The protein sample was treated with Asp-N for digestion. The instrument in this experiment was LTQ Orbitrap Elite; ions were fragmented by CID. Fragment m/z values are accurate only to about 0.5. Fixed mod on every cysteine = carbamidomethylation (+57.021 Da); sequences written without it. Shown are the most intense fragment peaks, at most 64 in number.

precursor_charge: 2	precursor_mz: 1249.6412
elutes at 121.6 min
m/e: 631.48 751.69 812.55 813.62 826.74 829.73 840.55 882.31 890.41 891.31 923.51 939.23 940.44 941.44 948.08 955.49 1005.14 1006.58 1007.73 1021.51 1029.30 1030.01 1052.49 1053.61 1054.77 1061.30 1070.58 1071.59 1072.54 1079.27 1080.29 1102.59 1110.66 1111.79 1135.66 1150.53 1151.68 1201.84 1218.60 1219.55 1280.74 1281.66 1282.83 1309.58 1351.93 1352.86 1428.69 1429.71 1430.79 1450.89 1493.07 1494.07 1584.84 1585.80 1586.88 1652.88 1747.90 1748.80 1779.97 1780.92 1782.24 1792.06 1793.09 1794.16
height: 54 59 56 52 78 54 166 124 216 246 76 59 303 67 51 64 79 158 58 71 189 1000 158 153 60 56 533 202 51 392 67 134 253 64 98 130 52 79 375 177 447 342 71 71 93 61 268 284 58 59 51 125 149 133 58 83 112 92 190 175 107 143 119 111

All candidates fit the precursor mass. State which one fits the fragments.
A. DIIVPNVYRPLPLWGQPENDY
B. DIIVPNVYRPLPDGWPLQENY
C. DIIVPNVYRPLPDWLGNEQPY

Answer: C
Matched b and y ions by option: 11 for A, 13 for B and 15 for C.

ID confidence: confident
Peak annotations:
b9+	1070.58
b11+	1280.74
y18++	1079.27
y10+	1218.60
b11+ 13C	1281.66
y12+ 13C	1429.71
y12+	1428.69
b19++	1110.66
b9+ 13C	1071.59
y10+ 13C	1219.55
b9-H2O+	1052.49
y8+	1006.58
y13+	1584.84
b15+	1792.06
y13+ 13C	1585.80
b15+ 13C	1793.09
y14+	1747.90
y19++	1135.66
y14+ 13C	1748.80
y8+ 13C	1007.73